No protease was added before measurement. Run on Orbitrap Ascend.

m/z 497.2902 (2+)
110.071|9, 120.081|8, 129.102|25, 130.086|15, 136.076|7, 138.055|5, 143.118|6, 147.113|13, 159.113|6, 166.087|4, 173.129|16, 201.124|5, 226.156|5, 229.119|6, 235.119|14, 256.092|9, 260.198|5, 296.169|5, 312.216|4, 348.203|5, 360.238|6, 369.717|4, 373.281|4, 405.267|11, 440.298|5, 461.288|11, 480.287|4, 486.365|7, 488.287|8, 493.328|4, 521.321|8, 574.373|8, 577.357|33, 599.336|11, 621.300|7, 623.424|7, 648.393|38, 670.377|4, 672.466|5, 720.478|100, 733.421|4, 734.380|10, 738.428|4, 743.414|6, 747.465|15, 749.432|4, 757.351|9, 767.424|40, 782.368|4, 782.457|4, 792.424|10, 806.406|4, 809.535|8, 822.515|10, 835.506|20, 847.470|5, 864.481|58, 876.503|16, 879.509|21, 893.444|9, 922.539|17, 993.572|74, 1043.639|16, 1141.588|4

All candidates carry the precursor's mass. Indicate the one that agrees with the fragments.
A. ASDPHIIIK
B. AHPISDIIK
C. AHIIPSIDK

Answer A: ASDPHIIIK. How many b and y ions does each candidate match? 12 for A, 7 for B and 3 for C.

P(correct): 0.99
What each peak is: 147.113 = y1, 260.198 = y2, 373.281 = y3, 486.365 = y4, 623.424 = y5, 312.216 = y5^2+, 720.478 = y6, 835.506 = y7, 922.539 = y8, 621.300 = b6, 734.380 = b7, 847.470 = b8, 129.102 = y1-H2O, 130.086 = y1-NH3, 256.092 = b3-H2O, 488.287 = p-H2O^2+, 993.572 = p, 348.203 = PHI internal, 461.288 = PHII internal, 574.373 = PHIII internal, 110.071 = imm. H